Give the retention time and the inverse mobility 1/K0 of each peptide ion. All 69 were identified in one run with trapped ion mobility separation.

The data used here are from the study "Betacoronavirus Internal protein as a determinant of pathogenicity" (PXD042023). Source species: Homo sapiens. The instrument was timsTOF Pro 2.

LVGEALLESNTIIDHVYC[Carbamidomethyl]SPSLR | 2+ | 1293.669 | 48.3 min | 1.404
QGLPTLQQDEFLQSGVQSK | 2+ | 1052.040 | 41.3 min | 1.225
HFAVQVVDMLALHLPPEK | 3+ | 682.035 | 47.7 min | 0.974
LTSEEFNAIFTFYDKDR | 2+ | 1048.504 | 47.2 min | 1.238
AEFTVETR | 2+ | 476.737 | 20.1 min | 0.814
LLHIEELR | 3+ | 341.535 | 28.7 min | 0.729
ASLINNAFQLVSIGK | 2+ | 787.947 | 49.5 min | 1.072
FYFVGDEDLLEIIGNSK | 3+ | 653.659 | 54.4 min | 0.936
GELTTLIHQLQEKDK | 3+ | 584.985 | 37.5 min | 0.854
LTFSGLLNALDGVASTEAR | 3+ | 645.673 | 54.6 min | 0.928
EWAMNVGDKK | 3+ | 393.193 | 19.7 min | 0.724
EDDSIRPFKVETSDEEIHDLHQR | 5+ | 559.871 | 29.1 min | 0.857
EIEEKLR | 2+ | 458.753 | 11.2 min | 0.796
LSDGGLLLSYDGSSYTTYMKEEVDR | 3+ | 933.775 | 45.1 min | 1.041
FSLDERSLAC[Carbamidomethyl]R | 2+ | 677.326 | 32.2 min | 0.980
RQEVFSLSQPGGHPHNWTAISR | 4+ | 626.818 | 29.3 min | 0.915
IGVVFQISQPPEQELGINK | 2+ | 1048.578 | 45.7 min | 1.198
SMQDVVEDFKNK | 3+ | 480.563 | 30.9 min | 0.791
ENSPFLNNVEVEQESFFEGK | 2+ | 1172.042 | 47.5 min | 1.244
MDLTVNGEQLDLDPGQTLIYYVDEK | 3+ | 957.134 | 53.1 min | 1.040
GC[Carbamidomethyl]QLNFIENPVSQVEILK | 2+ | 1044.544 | 48.9 min | 1.221
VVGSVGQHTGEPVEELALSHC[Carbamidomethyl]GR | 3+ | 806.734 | 29.6 min | 1.067
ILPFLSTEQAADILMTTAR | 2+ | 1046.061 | 54.3 min | 1.215
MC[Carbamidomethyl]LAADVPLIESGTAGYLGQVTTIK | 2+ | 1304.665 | 52.1 min | 1.371
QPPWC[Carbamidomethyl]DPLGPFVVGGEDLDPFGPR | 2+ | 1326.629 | 55.7 min | 1.330
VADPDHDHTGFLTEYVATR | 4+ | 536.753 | 33.8 min | 0.861
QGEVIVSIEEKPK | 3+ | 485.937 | 24.7 min | 0.818
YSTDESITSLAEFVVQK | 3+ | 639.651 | 49.4 min | 0.856
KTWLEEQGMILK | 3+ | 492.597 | 37.6 min | 0.771
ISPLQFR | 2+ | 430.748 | 31.0 min | 0.785
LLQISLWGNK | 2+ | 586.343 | 44.1 min | 0.903
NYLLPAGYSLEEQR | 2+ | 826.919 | 40.4 min | 1.066
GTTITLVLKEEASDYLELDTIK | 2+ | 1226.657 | 51.1 min | 1.401
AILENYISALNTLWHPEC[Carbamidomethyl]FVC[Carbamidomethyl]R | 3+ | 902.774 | 55.4 min | 0.994
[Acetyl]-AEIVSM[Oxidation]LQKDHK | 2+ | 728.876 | 39.1 min | 1.041
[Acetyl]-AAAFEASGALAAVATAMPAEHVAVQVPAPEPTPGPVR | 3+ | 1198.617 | 54.6 min | 1.286
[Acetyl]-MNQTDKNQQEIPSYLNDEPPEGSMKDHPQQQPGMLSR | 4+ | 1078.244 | 36.5 min | 1.140
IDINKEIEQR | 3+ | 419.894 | 23.4 min | 0.736
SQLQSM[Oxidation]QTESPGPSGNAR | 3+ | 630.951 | 35.0 min | 0.858
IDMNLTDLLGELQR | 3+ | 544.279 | 54.0 min | 0.840
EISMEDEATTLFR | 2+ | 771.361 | 43.6 min | 1.037
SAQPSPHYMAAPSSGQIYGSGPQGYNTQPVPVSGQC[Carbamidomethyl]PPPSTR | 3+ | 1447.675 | 35.8 min | 1.205
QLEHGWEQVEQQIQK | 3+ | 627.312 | 32.4 min | 0.870
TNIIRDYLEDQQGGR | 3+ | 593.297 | 33.7 min | 0.809
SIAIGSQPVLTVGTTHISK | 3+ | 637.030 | 36.5 min | 0.953
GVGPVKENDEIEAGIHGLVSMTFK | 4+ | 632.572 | 46.2 min | 0.873
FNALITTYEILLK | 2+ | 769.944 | 53.5 min | 1.062
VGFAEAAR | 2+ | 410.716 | 17.3 min | 0.782
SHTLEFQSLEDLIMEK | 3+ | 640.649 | 48.6 min | 0.897
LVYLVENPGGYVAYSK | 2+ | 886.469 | 41.3 min | 1.125
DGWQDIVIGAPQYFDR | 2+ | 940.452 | 51.0 min | 1.136
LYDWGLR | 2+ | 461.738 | 36.0 min | 0.791
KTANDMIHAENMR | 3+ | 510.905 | 15.6 min | 0.829
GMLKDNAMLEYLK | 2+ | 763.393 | 39.2 min | 1.071
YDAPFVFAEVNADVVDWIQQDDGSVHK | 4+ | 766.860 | 54.9 min | 0.997
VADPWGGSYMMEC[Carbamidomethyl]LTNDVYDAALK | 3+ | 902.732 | 54.9 min | 1.056
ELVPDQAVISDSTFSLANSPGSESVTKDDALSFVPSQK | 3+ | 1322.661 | 48.9 min | 1.262
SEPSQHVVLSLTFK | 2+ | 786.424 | 36.2 min | 1.065
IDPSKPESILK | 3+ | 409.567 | 27.5 min | 0.744
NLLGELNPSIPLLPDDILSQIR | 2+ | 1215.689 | 57.8 min | 1.358
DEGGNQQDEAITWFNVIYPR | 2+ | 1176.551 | 53.0 min | 1.233
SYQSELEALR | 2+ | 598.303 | 32.9 min | 0.901
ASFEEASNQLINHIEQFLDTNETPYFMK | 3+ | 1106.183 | 57.6 min | 1.087
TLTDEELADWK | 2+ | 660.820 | 36.9 min | 0.951
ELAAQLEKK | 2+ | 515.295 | 13.1 min | 0.852
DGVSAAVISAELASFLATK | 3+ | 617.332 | 56.8 min | 0.894
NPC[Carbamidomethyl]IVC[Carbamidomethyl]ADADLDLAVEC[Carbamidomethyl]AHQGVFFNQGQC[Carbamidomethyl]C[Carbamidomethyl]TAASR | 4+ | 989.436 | 47.0 min | 1.115
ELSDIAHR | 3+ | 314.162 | 14.4 min | 0.677
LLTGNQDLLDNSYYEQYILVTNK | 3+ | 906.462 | 49.9 min | 1.081